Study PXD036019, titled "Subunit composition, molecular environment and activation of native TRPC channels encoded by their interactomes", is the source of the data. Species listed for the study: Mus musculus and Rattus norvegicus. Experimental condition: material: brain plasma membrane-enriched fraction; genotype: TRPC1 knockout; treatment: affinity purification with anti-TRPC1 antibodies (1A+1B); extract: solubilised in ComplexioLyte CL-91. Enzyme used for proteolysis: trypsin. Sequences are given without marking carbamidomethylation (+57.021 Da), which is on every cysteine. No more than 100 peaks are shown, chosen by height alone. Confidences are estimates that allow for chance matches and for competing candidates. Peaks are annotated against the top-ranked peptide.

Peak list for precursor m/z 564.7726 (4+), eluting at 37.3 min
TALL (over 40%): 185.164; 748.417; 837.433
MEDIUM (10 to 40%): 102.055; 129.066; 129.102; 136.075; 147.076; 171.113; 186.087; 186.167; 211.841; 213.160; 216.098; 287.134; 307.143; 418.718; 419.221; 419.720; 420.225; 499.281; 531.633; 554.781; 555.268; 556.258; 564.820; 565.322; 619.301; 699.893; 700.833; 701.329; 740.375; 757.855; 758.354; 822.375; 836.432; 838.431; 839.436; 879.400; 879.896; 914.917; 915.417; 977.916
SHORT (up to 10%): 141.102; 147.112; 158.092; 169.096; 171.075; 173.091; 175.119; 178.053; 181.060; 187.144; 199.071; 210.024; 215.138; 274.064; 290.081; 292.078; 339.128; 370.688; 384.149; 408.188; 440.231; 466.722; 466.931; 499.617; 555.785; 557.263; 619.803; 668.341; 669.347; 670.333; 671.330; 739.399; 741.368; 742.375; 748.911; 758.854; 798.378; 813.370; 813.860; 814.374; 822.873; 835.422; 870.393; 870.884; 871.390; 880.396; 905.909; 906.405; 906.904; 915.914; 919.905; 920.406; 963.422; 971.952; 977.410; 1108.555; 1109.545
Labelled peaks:
m/z 147.112: y1
m/z 307.143: y2
m/z 408.188: y3
m/z 740.375: y6
m/z 370.688: y6++
m/z 1108.555: y9
m/z 554.781: y9++
m/z 619.301: y10++
m/z 700.833: y11++
m/z 757.855: y12++
m/z 822.375: y13++
m/z 879.400: y14++
m/z 914.917: y15++
m/z 213.160: b2
m/z 499.281: b5
m/z 129.102: y1-H2O
m/z 813.370: y13-H2O++
m/z 813.860: y13-NH3++
m/z 870.393: y14-H2O++
m/z 870.884: y14-NH3++
m/z 905.909: y15-H2O++
m/z 906.405: y15-NH3++
m/z 963.422: y16-NH3++
m/z 185.164: a2
m/z 158.092: internal NA-CO
m/z 186.087: internal NA
m/z 187.144: internal IT-CO
m/z 215.138: internal IT
m/z 216.098: internal TN
m/z 287.134: internal TNA
m/z 102.055: imm(E)
m/z 136.075: imm(Y)
m/z 186.167: a2 13C
m/z 619.803: y10++ 13C
m/z 701.329: y11++ 13C
m/z 741.368: y6 13C
m/z 742.375: y6 13C2
m/z 758.354: y12++ 13C
m/z 758.854: y12++ 13C2
m/z 814.374: y13-NH3++ 13C
m/z 822.873: y13++ 13C
m/z 871.390: y14-NH3++ 13C
m/z 879.896: y14++ 13C
m/z 880.396: y14++ 13C2
m/z 906.904: y15-NH3++ 13C
m/z 915.417: y15++ 13C
m/z 915.914: y15++ 13C2
m/z 1109.545: y9 13C
Suggested sequence: VITNANENYEPRN[Deamidated]GKFTCK
P(correct): 98%
Modifications: deamidation on N13 | Precursor mass error: -1.2 ppm | Matched intensity: 53% | Backbone bonds with an ion: 12 of 18 | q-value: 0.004 | Order not shown by the fragments: V1-I2, T3-N4, P11-N13, G14-F16